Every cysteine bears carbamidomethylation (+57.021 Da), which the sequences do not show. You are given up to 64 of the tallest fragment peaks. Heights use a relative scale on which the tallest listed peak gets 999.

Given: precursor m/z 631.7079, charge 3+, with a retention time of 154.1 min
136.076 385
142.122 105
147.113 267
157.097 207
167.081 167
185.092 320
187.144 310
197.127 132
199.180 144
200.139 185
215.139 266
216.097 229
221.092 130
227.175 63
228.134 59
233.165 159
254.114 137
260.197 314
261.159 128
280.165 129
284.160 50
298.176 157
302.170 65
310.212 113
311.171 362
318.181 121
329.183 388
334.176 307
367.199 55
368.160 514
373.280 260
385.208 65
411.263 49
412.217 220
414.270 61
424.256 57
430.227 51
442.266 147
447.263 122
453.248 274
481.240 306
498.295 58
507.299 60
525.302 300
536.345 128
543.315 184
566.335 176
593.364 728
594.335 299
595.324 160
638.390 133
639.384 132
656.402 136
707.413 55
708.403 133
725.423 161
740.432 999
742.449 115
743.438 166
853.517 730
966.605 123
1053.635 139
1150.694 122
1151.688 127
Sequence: ITNLTLSPSIIFGYLLK
Conf.: almost certain
Chemical formula: C91H149N19O24; Monoisotopic mass: 1892.1023 Da; Precursor error: -0.2 ppm; Bond coverage: 15 of 16; Organism: Glycine max; Order not fixed by the main ion series: I1-T2
Interpreted peaks:
136.076 385 imm Y
142.122 105 unassigned
147.113 267 y1
157.097 207 SP-CO internal
167.081 167 SP-H2O internal
185.092 320 SP internal
187.144 310 y3^2
197.127 132 b2-H2O
199.180 144 II-CO internal
200.139 185 NL-CO internal
215.139 266 b2
216.097 229 TN internal
221.092 130 GY internal
227.175 63 II internal
228.134 59 NL internal
233.165 159 IF-CO internal
254.114 137 unassigned
260.197 314 y2
261.159 128 IF internal
280.165 129 LSP-H2O internal
284.160 50 TLS-H2O internal
298.176 157 LSP internal
302.170 65 TLS internal
310.212 113 unassigned
311.171 362 b3-H2O
318.181 121 IFG internal
329.183 388 b3
334.176 307 GYL internal
367.199 55 unassigned
368.160 514 FGY internal
373.280 260 y3
385.208 65 LSPS internal
411.263 49 PSII internal
412.217 220 unassigned
414.270 61 a4
424.256 57 b4-H2O
430.227 51 TNLT internal
442.266 147 b4
447.263 122 GYLL internal
453.248 274 unassigned
481.240 306 unassigned
498.295 58 unassigned
507.299 60 unassigned
525.302 300 b5-H2O
536.345 128 y4
543.315 184 b5
566.335 176 unassigned
593.364 728 y5
594.335 299 unassigned
595.324 160 unassigned
638.390 133 b6-H2O
639.384 132 unassigned
656.402 136 b6
707.413 55 unassigned
708.403 133 unassigned
725.423 161 b7-H2O
740.432 999 y6
742.449 115 unassigned
743.438 166 b7
853.517 730 y7
966.605 123 y8
1053.635 139 y9
1150.694 122 y10
1151.688 127 y10 iso1

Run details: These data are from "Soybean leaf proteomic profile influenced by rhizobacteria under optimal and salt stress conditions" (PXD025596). The material is from Glycine max. Recorded for this sample: material: leaf; setting: growth chamber, vermiculite; time: 28 days after planting. Digestion of the proteins employed trypsin. The mass spectrometer was Q Exactive HF.